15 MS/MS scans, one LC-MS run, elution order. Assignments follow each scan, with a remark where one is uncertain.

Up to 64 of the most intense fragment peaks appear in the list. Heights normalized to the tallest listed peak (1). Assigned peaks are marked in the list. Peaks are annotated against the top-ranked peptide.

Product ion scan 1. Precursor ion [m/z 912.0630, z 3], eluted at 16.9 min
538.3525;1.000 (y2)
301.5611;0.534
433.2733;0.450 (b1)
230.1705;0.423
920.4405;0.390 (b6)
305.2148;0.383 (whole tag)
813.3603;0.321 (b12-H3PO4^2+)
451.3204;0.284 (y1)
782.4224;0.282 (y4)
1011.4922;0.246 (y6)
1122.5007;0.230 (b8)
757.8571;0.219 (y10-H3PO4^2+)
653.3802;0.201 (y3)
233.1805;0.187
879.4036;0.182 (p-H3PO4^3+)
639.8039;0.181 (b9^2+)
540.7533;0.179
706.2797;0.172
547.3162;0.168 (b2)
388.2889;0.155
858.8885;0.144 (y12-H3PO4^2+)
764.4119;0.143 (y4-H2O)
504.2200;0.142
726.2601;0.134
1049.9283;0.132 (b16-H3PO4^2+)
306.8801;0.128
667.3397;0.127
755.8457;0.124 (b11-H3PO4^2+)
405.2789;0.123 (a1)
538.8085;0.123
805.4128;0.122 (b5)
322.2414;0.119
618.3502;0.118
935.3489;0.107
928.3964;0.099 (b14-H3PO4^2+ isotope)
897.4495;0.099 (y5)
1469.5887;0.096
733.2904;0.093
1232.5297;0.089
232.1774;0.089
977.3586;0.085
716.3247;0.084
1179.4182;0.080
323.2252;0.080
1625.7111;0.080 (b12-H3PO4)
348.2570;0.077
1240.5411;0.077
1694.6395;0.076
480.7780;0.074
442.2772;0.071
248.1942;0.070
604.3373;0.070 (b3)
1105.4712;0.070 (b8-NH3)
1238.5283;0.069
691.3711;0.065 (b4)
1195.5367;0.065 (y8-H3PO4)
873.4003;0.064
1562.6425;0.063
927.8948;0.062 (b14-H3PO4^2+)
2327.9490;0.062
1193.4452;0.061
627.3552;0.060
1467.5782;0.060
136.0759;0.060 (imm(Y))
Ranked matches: {"[+304.2071]-QNGSNDSDRYS[+79.9663]DNDEDSK[+304.2071]": "very strong, 99%"}
Calculated mass: 2733.1648 Da; Share of listed intensity explained: 59%; Precursor neutral mass: 2733.167 Da

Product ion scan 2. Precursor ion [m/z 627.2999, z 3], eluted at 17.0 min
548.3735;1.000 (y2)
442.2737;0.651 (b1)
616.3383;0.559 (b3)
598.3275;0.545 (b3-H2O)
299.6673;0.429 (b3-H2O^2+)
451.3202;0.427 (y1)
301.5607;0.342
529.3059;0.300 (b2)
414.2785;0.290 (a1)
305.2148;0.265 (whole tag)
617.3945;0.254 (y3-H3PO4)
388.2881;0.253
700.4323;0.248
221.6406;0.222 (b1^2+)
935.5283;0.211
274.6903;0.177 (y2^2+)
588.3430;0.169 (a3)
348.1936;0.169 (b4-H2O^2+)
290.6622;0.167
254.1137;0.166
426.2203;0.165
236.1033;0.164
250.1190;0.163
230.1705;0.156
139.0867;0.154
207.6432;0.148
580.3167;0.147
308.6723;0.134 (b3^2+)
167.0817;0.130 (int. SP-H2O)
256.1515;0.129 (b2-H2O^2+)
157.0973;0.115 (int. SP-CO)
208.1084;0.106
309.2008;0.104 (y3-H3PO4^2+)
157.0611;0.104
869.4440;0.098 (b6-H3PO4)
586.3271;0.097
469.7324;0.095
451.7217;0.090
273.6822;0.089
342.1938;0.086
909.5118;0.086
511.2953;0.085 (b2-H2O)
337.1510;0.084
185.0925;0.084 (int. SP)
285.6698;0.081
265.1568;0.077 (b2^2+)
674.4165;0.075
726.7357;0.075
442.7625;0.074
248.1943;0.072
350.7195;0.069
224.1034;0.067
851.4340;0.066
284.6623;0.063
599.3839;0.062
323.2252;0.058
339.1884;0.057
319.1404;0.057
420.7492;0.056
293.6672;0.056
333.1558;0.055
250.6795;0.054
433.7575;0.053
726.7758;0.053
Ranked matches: {"[+304.2071]-HSSPSS[+79.9663]PTS[+79.9663]PK[+304.2071]": "weak, 45%", "[+304.2071]-HSS[+79.9663]PSSPTS[+79.9663]PK[+304.2071]": "very weak, 30%", "[+304.2071]-HSSPS[+79.9663]SPTS[+79.9663]PK[+304.2071]": "very weak, 10%", "[+304.2071]-HSSPSSPT[+79.9663]S[+79.9663]PK[+304.2071]": "very weak, 5%"}
The peaks do not settle the modification site.
Precursor neutral mass: 1878.878 Da

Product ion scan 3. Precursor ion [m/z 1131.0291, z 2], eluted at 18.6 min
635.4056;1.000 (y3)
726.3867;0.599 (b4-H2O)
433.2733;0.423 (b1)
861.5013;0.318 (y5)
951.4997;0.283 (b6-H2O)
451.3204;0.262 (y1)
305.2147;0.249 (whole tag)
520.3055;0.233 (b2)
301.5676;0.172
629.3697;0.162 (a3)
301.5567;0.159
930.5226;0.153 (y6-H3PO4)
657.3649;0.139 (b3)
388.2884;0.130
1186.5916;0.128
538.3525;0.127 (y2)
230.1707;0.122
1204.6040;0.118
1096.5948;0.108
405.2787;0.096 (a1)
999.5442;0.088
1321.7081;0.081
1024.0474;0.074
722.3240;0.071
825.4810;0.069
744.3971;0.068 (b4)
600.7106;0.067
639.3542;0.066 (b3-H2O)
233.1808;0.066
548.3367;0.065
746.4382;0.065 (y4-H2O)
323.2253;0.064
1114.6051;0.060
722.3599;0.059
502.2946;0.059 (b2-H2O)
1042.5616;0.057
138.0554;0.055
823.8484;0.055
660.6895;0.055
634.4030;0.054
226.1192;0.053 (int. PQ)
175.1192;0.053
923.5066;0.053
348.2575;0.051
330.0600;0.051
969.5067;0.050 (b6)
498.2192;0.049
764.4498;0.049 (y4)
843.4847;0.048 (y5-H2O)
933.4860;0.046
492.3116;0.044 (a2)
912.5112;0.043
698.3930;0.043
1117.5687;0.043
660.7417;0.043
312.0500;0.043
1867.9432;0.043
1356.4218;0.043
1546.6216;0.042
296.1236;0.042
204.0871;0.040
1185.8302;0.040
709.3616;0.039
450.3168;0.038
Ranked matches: {"[+304.2071]-QSHSPQPS[+79.9663]S[+79.9663]PEPSK[+304.2071]": "moderate, 75%", "[+304.2071]-QSHS[+79.9663]PQPSS[+79.9663]PEPSK[+304.2071]": "very weak, 25%"}
The peaks do not settle the modification site.
Precursor neutral mass: 2260.044 Da

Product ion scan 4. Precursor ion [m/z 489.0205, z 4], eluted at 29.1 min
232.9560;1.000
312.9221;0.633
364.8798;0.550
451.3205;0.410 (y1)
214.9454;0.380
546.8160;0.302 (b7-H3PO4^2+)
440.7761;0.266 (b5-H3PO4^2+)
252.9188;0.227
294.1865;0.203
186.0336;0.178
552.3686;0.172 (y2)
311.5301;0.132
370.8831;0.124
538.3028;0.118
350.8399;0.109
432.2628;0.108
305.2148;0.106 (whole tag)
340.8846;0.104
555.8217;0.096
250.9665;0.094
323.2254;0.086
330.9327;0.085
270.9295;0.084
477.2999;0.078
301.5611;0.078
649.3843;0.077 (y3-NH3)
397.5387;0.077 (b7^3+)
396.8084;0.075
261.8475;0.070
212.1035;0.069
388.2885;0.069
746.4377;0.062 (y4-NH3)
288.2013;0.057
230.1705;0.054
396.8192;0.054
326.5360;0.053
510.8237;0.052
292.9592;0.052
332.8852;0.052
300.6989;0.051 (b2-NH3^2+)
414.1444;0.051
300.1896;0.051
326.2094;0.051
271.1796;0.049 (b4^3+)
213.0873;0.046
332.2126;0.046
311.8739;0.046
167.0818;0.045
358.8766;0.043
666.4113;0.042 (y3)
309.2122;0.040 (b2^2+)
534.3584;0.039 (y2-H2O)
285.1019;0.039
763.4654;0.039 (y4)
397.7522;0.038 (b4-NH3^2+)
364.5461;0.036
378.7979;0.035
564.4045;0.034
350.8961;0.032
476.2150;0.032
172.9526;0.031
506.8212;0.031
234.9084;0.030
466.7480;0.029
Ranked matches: {"[+304.2071]-RRPPS[+79.9663]PDPNTK[+304.2071]": "very strong, 99%"}
Calculated mass: 1952.0490 Da; Share of listed intensity explained: 23%; Precursor neutral mass: 1952.053 Da

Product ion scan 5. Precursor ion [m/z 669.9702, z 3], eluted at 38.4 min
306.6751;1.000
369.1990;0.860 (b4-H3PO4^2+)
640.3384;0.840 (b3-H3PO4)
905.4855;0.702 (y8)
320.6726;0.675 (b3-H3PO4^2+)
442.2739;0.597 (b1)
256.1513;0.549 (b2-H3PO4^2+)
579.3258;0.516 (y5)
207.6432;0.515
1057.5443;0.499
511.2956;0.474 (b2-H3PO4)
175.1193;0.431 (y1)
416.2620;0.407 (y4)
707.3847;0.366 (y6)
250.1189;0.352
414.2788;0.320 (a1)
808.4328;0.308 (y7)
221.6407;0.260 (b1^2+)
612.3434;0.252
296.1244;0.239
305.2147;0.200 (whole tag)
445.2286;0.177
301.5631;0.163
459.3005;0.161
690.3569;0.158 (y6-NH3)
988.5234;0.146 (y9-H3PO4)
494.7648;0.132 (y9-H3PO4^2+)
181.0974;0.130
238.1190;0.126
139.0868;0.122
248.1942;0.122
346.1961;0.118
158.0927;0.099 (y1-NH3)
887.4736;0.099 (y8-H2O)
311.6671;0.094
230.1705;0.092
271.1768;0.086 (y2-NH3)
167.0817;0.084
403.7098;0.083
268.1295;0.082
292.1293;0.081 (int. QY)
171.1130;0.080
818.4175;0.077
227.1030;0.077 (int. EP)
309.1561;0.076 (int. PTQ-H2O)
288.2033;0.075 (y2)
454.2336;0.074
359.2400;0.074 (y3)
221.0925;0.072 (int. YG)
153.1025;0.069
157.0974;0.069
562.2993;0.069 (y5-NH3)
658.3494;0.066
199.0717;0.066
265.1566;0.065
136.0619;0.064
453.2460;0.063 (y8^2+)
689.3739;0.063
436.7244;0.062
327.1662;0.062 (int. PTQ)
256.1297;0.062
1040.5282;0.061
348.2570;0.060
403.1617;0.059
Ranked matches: {"[+304.2071]-HS[+79.9663]EPST[+79.9663]PTQYGALR": "very strong, 98%"}
Calculated mass: 2006.8825 Da; Share of listed intensity explained: 62%; Precursor neutral mass: 2006.889 Da

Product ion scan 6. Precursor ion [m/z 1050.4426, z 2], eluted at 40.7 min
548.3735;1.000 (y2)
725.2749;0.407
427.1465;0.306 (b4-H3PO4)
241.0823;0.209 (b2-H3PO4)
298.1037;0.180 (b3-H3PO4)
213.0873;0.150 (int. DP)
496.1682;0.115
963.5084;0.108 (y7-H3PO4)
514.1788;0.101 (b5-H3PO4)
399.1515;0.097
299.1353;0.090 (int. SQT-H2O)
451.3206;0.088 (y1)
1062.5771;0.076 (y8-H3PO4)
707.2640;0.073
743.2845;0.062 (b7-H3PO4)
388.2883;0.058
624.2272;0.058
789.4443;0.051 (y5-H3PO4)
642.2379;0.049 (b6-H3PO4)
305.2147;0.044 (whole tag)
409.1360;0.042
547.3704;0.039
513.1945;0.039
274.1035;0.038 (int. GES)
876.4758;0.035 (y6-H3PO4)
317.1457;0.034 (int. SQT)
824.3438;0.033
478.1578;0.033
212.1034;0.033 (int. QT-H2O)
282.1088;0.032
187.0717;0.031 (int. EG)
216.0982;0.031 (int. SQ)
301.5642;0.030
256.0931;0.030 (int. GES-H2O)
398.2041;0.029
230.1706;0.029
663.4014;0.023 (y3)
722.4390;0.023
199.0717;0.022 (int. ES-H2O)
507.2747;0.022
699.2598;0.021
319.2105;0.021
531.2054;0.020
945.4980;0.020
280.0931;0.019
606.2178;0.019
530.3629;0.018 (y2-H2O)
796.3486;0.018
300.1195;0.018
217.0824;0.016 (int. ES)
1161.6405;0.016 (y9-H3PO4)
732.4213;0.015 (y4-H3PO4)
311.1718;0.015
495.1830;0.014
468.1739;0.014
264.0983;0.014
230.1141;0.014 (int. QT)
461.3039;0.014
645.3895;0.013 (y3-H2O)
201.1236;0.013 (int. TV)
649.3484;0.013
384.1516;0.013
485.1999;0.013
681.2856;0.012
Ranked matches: {"[+42.0106]-S[+79.9663]EGESQTVVSSGS[+79.9663]DPK[+304.2071]": "strong, 95%"}
Calculated mass: 2098.8669 Da; Share of listed intensity explained: 67%; Precursor neutral mass: 2098.871 Da

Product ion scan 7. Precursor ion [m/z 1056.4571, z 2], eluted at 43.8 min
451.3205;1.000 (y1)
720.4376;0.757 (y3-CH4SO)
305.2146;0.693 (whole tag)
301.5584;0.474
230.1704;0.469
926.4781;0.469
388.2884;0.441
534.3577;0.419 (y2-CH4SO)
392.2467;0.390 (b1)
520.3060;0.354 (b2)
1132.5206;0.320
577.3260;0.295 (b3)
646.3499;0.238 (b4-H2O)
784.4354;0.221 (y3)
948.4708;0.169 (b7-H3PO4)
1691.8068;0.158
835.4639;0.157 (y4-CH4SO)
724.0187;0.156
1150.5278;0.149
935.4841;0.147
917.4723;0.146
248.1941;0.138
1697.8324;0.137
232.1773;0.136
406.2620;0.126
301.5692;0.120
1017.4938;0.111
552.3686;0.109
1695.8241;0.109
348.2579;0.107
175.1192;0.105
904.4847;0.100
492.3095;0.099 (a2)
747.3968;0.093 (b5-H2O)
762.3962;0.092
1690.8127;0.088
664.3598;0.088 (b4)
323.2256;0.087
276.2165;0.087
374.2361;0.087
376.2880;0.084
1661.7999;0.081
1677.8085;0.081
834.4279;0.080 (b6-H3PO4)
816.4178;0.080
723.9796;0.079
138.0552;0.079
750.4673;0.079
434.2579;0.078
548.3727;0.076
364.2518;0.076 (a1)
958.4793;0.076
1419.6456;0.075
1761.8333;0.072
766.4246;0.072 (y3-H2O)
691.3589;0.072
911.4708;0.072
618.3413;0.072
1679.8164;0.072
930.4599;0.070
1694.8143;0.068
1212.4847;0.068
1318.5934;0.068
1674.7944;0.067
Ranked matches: {"[+304.2071]-SQGSTS[+79.9663]NS[+79.9663]DWM[+15.9949]K[+304.2071]": "weak, 50%", "[+304.2071]-SQGST[+79.9663]SNS[+79.9663]DWM[+15.9949]K[+304.2071]": "weak, 45%"}
The peaks do not settle the modification site.
Precursor neutral mass: 2110.900 Da

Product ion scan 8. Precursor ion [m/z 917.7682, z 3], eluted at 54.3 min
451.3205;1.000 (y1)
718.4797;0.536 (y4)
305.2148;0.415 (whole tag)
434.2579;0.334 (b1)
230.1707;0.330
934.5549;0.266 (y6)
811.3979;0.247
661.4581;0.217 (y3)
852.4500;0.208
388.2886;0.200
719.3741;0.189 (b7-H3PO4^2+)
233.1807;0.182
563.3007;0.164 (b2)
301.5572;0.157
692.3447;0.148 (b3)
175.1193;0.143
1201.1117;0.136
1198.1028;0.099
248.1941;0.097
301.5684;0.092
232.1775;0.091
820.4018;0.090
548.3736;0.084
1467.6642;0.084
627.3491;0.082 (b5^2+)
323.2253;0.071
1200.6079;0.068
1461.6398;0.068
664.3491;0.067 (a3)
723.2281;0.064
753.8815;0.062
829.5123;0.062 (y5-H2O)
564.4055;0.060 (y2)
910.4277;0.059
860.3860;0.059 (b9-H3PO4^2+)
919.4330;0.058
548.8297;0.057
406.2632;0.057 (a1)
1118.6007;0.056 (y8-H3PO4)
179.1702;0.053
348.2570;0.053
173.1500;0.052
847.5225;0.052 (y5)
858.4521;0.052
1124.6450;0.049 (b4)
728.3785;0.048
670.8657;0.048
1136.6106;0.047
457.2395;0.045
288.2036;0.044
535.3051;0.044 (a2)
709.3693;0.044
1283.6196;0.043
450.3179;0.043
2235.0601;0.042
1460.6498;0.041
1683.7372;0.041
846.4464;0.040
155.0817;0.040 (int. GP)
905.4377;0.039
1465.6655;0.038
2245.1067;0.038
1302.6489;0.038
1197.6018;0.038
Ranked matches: {"[+304.2071]-EEEK[+304.2071]ES[+79.9663]DS[+79.9663]DSEGPIK[+304.2071]": "strong, 95%"}
Calculated mass: 2750.2758 Da; Share of listed intensity explained: 51%; Precursor neutral mass: 2750.283 Da

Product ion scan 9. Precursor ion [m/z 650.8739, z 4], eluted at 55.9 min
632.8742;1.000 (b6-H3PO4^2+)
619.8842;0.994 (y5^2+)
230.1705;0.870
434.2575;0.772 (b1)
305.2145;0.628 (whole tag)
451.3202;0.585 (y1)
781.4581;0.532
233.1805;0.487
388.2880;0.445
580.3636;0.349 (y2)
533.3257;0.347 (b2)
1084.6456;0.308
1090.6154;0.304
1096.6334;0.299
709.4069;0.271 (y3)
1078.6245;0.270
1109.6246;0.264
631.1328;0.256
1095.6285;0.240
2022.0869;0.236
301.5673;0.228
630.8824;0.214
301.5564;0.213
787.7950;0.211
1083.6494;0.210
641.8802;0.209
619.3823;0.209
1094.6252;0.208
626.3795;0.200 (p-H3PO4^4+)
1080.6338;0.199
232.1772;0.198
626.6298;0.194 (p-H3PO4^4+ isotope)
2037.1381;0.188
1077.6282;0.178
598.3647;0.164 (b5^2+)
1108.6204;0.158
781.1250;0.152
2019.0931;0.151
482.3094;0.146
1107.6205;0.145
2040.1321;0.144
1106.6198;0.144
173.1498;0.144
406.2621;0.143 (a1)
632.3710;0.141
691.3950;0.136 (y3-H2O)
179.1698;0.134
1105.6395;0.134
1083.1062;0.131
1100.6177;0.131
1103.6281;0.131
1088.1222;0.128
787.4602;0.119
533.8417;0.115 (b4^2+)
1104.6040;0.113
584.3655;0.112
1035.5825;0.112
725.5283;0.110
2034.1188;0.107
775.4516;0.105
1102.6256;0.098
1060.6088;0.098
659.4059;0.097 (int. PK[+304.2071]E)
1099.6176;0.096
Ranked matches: {"[+304.2071]-EVTK[+304.2071]ES[+79.9663]PK[+304.2071]EEK[+304.2071]": "very strong, 99%"}
Calculated mass: 2599.4616 Da; Share of listed intensity explained: 37%; Precursor neutral mass: 2599.466 Da

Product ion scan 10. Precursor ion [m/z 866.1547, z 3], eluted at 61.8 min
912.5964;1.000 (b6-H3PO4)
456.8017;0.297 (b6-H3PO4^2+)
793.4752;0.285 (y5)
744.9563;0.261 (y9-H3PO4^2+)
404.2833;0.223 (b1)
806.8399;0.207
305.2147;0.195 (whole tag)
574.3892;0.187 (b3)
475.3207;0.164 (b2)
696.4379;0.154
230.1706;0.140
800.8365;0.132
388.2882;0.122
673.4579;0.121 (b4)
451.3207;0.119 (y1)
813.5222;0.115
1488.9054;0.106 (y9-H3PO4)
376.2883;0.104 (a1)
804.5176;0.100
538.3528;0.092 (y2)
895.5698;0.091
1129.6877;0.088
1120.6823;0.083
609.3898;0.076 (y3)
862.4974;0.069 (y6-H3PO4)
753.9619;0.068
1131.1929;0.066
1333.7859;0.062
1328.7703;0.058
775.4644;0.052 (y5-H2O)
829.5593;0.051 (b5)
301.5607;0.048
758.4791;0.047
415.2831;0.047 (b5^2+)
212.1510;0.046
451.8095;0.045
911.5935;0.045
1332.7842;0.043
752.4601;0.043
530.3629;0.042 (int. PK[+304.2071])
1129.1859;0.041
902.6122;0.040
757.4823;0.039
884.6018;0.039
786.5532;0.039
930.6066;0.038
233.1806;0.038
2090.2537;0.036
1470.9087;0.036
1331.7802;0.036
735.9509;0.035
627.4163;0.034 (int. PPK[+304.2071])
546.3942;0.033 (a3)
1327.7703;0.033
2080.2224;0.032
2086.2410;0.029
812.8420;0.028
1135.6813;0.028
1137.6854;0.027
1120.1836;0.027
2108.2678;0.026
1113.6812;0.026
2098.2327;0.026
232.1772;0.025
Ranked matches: {"[+304.2071]-VAVVRT[+79.9663]PPK[+304.2071]S[+79.9663]PSASK[+304.2071]": "strong, 95%"}
Calculated mass: 2595.4372 Da; Share of listed intensity explained: 58%; Precursor neutral mass: 2595.442 Da

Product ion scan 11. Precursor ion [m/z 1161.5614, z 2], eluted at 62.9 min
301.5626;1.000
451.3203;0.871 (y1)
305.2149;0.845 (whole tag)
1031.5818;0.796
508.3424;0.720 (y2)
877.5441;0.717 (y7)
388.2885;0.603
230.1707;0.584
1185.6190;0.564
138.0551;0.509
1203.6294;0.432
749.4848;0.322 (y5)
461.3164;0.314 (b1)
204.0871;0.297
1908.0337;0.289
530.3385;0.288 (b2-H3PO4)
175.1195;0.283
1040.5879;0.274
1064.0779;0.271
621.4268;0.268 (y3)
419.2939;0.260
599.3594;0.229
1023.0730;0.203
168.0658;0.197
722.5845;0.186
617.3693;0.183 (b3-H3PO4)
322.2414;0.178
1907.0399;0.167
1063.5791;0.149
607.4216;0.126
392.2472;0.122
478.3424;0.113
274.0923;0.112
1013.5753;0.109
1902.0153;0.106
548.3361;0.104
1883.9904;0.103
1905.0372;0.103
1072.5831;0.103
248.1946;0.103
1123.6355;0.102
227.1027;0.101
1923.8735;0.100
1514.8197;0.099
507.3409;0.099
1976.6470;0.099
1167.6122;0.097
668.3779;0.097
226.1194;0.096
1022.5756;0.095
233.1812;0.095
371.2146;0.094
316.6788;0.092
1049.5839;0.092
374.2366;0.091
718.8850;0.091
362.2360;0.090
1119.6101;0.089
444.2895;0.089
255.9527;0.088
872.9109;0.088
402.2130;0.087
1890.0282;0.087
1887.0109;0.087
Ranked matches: {"[+304.2071]-RS[+79.9663]SSS[+79.9663]TM[+15.9949]LDGAGALGK[+304.2071]": "very weak, 20%", "[+304.2071]-RS[+79.9663]SSST[+79.9663]M[+15.9949]LDGAGALGK[+304.2071]": "very weak, 15%", "[+304.2071]-RS[+79.9663]SS[+79.9663]STM[+15.9949]LDGAGALGK[+304.2071]": "very weak, 15%", "[+304.2071]-RSS[+79.9663]SS[+79.9663]TM[+15.9949]LDGAGALGK[+304.2071]": "very weak, 15%"}
The peaks do not settle the modification site.
Precursor neutral mass: 2321.108 Da

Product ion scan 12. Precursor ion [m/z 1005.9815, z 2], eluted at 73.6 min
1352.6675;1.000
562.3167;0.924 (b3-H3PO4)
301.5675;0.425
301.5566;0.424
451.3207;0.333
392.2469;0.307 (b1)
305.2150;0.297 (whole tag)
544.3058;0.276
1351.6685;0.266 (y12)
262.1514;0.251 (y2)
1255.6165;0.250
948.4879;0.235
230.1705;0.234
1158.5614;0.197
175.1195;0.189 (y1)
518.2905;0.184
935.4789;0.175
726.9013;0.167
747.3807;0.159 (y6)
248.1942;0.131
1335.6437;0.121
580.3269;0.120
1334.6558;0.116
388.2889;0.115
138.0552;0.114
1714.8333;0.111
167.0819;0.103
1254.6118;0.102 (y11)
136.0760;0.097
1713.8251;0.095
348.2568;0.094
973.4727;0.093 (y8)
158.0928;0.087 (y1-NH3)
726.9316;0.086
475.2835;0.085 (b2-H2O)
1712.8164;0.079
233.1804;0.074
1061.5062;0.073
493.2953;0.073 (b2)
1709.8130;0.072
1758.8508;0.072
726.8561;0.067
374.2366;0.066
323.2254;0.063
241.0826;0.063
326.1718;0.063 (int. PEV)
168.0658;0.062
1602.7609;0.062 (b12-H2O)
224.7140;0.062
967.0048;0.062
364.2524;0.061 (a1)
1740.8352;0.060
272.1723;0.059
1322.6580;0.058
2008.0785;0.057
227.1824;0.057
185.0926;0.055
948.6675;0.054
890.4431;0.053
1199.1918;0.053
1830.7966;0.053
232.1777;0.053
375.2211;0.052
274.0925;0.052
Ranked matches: {"[+304.2071]-STS[+79.9663]PPPSPEVWAESR": "very strong, 98%"}
Calculated mass: 2009.9420 Da; Share of listed intensity explained: 31%; Precursor neutral mass: 2009.948 Da

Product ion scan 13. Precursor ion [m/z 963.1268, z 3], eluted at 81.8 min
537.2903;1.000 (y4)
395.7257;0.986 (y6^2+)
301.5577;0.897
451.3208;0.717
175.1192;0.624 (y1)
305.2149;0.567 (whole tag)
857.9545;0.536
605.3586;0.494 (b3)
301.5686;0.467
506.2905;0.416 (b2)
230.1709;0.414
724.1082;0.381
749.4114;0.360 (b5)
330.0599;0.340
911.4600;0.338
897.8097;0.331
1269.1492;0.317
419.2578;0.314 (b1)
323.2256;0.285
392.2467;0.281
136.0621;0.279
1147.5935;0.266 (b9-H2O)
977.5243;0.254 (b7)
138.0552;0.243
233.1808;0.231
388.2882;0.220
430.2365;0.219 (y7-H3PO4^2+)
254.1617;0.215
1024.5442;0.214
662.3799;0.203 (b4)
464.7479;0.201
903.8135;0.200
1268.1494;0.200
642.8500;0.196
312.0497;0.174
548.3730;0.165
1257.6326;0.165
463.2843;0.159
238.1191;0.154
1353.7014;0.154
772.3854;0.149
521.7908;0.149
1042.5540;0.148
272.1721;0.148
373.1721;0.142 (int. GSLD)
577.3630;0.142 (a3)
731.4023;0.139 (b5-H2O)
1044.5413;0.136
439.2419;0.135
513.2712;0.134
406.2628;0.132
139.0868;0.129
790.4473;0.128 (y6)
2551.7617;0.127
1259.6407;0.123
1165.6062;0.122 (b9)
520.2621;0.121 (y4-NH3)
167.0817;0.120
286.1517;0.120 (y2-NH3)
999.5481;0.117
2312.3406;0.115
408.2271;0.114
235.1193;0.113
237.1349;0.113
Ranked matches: {"[+304.2071]-NSVGSLDSTIEGSVIS[+79.9663]S[+79.9663]PRPHQR": "moderate, 65%", "[+304.2071]-NSVGSLDSTIEGS[+79.9663]VISS[+79.9663]PRPHQR": "very weak, 30%"}
The peaks do not settle the modification site.
Precursor neutral mass: 2886.359 Da

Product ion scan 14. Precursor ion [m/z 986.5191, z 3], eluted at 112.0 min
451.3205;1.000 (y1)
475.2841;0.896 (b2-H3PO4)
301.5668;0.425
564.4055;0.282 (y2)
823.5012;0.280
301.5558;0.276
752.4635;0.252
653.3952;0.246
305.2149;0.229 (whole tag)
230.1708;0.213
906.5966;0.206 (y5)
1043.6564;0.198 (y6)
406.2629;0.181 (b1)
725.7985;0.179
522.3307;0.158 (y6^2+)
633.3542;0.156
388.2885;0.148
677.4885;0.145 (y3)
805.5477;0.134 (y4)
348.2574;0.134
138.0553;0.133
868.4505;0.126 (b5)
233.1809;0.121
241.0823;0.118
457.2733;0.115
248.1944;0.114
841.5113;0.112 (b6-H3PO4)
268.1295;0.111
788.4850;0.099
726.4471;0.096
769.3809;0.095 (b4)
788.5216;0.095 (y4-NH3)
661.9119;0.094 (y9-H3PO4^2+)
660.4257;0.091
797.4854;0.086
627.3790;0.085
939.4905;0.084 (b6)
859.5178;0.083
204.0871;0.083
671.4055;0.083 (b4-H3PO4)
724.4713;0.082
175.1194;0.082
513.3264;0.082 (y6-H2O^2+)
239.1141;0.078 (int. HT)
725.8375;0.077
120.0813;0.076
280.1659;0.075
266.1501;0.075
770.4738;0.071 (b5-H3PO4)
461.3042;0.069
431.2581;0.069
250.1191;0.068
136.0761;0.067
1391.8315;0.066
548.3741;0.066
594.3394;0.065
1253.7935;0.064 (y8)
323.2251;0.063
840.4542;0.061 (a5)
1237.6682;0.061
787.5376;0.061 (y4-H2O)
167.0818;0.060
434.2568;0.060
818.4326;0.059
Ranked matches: {"[+304.2071]-TS[+79.9663]PVVAPTSEPSS[+79.9663]PLHTQLLK[+304.2071]": "strong, 85%", "[+304.2071]-TS[+79.9663]PVVAPTS[+79.9663]EPSSPLHTQLLK[+304.2071]": "very weak, 5%"}
The peaks do not settle the modification site.
Calculated mass: 2956.5209 Da; Share of listed intensity explained: 48%; Precursor neutral mass: 2956.535 Da

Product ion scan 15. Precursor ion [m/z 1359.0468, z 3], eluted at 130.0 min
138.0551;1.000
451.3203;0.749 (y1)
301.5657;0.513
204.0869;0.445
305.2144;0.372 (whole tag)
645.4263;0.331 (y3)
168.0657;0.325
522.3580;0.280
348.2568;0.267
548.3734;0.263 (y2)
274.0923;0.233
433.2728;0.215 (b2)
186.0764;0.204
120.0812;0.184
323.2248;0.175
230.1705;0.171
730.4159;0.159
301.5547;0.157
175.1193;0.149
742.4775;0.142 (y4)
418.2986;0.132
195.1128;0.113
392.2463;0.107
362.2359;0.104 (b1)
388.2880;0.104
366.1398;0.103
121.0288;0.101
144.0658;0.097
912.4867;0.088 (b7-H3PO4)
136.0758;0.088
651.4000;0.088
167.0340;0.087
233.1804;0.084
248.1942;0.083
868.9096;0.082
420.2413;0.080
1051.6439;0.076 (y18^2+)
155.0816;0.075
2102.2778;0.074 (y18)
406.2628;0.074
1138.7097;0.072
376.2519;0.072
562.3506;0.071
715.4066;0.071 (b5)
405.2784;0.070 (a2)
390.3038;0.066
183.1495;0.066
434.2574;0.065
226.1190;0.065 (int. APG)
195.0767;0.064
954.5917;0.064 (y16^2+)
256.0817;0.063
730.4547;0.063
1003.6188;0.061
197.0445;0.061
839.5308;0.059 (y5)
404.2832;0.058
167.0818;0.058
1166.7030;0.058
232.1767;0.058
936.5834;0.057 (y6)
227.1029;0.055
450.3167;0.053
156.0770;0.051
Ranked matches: {"[+304.2071]-GAPGQQS[+79.9663]PGGM[+15.9949]DS[+79.9663]PLLPPPLPLLRPGGAPPPPPK[+304.2071]": "strong, 90%"}
Calculated mass: 4074.1064 Da; Share of listed intensity explained: 29%; Precursor neutral mass: 4074.119 Da

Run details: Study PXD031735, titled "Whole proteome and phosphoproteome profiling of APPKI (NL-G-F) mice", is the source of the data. The sample under study is from Mus musculus. Recorded for this sample: material: brain. Cleavage enzyme: trypsin. MS instrument: Q Exactive HF | fragmentation: HCD.